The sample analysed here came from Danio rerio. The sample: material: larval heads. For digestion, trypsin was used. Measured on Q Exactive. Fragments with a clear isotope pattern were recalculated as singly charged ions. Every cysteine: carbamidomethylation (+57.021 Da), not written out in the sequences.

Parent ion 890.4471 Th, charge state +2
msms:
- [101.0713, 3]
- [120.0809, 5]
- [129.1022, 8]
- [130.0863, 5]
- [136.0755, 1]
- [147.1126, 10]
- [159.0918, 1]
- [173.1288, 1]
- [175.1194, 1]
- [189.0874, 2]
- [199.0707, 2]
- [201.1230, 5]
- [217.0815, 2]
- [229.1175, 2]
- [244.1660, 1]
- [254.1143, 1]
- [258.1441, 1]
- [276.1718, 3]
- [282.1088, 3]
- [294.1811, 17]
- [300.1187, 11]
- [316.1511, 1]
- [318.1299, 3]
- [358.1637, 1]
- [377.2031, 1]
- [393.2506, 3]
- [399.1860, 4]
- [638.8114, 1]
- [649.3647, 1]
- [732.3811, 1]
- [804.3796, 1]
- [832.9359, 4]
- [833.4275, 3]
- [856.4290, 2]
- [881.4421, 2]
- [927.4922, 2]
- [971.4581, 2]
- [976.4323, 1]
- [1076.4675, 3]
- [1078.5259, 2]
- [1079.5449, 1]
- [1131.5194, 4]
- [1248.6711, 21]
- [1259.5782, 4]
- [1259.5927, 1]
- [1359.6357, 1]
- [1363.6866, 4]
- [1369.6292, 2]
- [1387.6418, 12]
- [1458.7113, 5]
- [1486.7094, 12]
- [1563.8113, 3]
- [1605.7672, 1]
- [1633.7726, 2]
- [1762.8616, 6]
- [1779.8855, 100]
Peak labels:
  147.1126 y_1 +K
  294.1811 y_2 +F
  393.2506 y_3 +V
  649.3647 y_5 +QQ
  1248.6711 y_11
  1363.6866 y_12 +D
  1563.8113 y_14 +TV
  832.9359 y_15(2+) +T
  217.0815 b_2 +DT
  318.1299 b_3 +T
  1131.5194 b_11
  1259.5927 b_12 +Q
  1387.6418 b_13 +Q
  1486.7094 b_14 +V
  1633.7726 b_15 +F
  129.1022 y_1-H2O
  130.0863 y_1-NH3
  276.1718 y_2-H2O
  199.0707 b_2-H2O
  300.1187 b_3-H2O
  399.1860 b_4-H2O
  1369.6292 b_13-H2O
  189.0874 a_2
  1458.7113 a_14
  881.4421 precursor-H2O(2+)
  1779.8855 precursor
  173.1288 internal TV-CO
  201.1230 internal TV
  258.1441 internal GLS
  316.1511 internal TVD
  101.0713 imm(Q)
  120.0809 imm(F)
Proposed peptides: {"DTTVDGLSRGEQQVFK": "firm, 99%"}
PTMs: none
Theoretical neutral mass: 1778.8799 Da
Error: -0.1 ppm
Backbone bonds with an ion: 10 of 15
Organism: Danio rerio
Order taken from the database: G6-E11